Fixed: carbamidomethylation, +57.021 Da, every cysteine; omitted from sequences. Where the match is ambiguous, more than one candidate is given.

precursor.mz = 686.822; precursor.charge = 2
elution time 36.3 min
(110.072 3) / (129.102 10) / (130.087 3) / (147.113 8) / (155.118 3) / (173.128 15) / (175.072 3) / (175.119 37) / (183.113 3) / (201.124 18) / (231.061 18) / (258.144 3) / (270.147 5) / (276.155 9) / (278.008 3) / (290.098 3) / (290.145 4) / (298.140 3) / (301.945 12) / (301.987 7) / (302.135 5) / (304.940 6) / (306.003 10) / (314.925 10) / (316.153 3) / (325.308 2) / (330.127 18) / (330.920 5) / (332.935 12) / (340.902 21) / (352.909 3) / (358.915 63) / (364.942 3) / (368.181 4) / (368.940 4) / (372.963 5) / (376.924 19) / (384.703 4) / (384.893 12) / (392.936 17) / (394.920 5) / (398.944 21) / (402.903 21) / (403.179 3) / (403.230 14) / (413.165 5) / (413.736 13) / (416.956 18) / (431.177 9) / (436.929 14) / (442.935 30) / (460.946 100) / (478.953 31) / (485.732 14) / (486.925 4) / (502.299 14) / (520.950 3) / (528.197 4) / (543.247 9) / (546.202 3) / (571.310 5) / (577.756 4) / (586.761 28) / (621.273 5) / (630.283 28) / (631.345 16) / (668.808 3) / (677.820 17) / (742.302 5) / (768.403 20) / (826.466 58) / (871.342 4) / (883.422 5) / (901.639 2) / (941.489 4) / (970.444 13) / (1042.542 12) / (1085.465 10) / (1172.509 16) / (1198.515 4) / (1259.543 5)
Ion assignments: {"y1+": 175.12, "y11++": 630.28, "y10++": 586.76, "y6+": 768.40, "b2+": 201.12, "parent-H2O++": 677.82, "y5+": 631.35, "y10+": 1172.51, "a2+": 173.13, "y4+": 502.30, "y3+": 403.23, "y8++": 485.73, "y8+": 970.44, "y9+": 1085.47, "y9++": 543.25, "y7+": 883.42, "y11+": 1259.54, "b7+": 742.30, "y11-H2O++": 621.27, "b3-H2O+": 270.15, "y2+": 290.15, "b11+": 1198.52, "b8+": 871.34, "y6++": 384.70, "y10-H2O++": 577.76, "b4+": 403.18, "b2-H2O+": 183.11, "immonium H": 110.07, "internal-SSD": 290.10}
ID: LSSDSDHEVLDR
Probability: 99%
Modified residues: none
Formula: C55H89N17O24
Monoisotopic mass: 1371.6266 Da
Intensity explained: 33%
Cleavages seen: 11 of 11
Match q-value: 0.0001
Neutral mass: 1371.629 Da
Stretches of unproven order: none

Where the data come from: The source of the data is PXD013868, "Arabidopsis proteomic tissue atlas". The sample analysed here came from Arabidopsis thaliana. The digest was prepared with trypsin. The fragmentation method was HCD, and the measurements were made on Q Exactive HF.